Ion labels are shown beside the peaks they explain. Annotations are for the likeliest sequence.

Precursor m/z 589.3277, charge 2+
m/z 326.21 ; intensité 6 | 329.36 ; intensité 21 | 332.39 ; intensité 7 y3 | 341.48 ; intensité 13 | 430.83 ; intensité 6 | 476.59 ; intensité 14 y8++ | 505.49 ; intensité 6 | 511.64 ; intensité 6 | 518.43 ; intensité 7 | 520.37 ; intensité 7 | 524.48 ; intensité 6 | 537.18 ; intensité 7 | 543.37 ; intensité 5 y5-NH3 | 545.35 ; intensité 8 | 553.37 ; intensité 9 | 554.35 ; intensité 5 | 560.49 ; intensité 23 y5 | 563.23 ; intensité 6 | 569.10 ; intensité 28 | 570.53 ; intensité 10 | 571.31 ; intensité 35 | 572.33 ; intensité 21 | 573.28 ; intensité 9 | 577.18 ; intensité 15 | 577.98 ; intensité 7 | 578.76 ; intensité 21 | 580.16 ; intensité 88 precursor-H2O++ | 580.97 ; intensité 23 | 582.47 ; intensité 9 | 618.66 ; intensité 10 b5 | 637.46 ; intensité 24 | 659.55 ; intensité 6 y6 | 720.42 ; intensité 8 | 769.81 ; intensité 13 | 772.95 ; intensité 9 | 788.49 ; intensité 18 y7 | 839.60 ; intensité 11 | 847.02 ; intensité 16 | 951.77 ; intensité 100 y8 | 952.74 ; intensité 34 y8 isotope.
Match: LLYEVEVNAK
How sure: 99%
PTMs: none | Chemical formula: C54H88N12O17 | Error: +1.5 ppm | Explained intensity: 45% | Backbone bonds with an ion: 5 of 9 | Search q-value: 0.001 | Residues whose order the peaks leave open: E6-V7, N8-K10

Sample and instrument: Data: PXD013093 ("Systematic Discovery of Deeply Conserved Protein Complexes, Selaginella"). The specimen is from Selaginella moellendorffii. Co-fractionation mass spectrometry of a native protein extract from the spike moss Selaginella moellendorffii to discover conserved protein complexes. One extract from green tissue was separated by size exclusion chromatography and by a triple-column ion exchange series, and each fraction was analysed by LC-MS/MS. Sample conditions: run type: fraction series; material: green tissue; extract: native protein extract, size exclusion chromatography; fraction: SEC fraction 40. Digestion was done with trypsin. Measured on Orbitrap Fusion Lumos. Fragment m/z values are accurate only to about 0.5.